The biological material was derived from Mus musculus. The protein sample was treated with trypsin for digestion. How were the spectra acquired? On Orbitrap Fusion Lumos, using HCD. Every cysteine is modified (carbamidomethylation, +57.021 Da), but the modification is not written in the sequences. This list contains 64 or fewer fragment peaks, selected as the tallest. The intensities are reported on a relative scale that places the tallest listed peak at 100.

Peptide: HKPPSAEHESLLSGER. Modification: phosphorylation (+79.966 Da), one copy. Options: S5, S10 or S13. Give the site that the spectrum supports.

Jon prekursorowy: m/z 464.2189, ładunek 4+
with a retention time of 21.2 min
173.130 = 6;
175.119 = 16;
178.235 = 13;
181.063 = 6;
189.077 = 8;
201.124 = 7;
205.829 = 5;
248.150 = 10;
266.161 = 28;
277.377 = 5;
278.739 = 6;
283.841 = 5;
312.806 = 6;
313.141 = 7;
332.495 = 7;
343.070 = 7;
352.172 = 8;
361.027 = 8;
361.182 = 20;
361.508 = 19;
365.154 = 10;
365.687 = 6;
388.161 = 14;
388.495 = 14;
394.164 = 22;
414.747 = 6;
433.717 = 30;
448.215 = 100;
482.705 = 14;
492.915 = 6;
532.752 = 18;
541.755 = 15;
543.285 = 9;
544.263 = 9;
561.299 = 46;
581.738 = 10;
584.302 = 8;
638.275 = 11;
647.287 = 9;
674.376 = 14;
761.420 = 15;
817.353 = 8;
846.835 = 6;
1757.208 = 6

S5 carries the modification: HKPPS(ph)AEHESLLSGER. When tested against b9+++ at 365.154, b8++ at 482.705 and y7 at 761.420, the placement at S5 holds and the placement at S10 does not. Modification at S5 explains b10+++ at 394.164, y4 at 448.215 and y5 at 561.299; modification at S13 does not.

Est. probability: 0.99
Peak annotations: internal-SL-CO (173.130) | y1 (175.119) | internal-SL (201.124) | b2-H2O (248.150) | b2 (266.161) | y3 (361.182) | b9+++ (365.154) | b10+++ (394.164) | b8-H3PO4++ (433.717) | y4 (448.215) | b8++ (482.705) | b10-H3PO4++ (541.755) | y5-H2O (543.285) | y5 (561.299) | b10-H2O++ (581.738) | b11-H2O++ (638.275) | b11++ (647.287) | y6 (674.376) | y7 (761.420)